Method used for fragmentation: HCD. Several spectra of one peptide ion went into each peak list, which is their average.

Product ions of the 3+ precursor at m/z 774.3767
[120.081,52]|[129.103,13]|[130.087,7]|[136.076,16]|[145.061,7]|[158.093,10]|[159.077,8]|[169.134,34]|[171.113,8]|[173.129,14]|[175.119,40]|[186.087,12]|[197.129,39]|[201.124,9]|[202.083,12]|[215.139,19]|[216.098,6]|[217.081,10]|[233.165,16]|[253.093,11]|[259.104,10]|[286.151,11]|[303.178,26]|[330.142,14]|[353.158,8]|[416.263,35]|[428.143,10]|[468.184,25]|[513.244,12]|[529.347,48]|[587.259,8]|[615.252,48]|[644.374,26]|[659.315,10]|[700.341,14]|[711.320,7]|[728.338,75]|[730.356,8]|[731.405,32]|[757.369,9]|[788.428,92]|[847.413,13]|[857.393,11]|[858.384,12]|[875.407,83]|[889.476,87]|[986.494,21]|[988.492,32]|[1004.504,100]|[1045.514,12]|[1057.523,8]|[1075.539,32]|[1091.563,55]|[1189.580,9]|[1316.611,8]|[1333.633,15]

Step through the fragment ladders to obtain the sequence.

The neutral mass of the precursor (m/z 774.3767, 3+) is 2320.108 Da.

y series from the C-terminal end, starting value H2O + H+ (19.018):
y1 175.119: +156.101 = R
y2 303.178: +128.059 = Q
y3 416.263: +113.085 = L/I
y4 529.347: +113.084 = L/I
y5 644.374: +115.027 = D
y6 731.405: +87.031 = S
y7 788.428: +57.023 = G
y8 889.476: +101.048 = T
y9 1004.504: +115.028 = D
y10 1075.539: +71.035 = A
y11 1189.580: +114.041 = N
y13 1333.633: +144.053 = perhaps G + S (order unknown)
From the last y ion up to MH+: 987.48 = residues not identified by this step

Here is the b series, read from the N-terminus and starting from a proton (1.007):
b2 216.098: +215.091 = perhaps N + T, or Q + S (order unknown)
b3 353.158: +137.060 = H
b4 468.184: +115.026 = D
b5 615.252: +147.068 = F
b6 728.338: +113.086 = L/I
b7 875.407: +147.069 = F
b8 988.492: +113.085 = L/I
b9 1045.514: +57.022 = G

The complement of y 1189.580 lies 87.03 from b 1045.514: S

Putting the steps together: [215.091]HDFLFLGSNADTGSDLLQR. This is not a full sequence. L = Leu or Ile.

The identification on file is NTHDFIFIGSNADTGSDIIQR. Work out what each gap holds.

215.091 Da is NT, whose residues add up to 215.091.
Its calculated mass is 2320.108 Da, and the precursor gives 2320.108.

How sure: 99%
Fragment matches: 120.081 is Imm-F, 145.061 is int(GS), 158.093 is y1-NH3, 159.077 is int(TG), 171.113 is int(IG), 175.119 is y1, 186.087 is int(NA), 202.083 is int(SN), 216.098 is b2, 217.081 is int(DT), 253.093 is int(HD), 259.104 is int(GSN), 286.151 is y2-NH3, 303.178 is y2, 330.142 is int(GSNA), 353.158 is b3, 416.263 is y3, 468.184 is b4, 513.244 is int(HDFI), 529.347 is y4, 587.259 is a5, 615.252 is b5, 644.374 is y5, 659.315 is b12²⁺, 700.341 is a6, 728.338 is b6, 731.405 is y6, 788.428 is y7, 847.413 is a7, 857.393 is b7-H2O, 858.384 is b7-NH3, 875.407 is b7, 889.476 is y8, 986.494 is y9-H2O, 988.492 is b8, 1004.504 is y9, 1045.514 is b9, 1057.523 is y10-H2O, 1075.539 is y10, 1189.580 is y11, 1316.611 is y13-NH3, 1333.633 is y13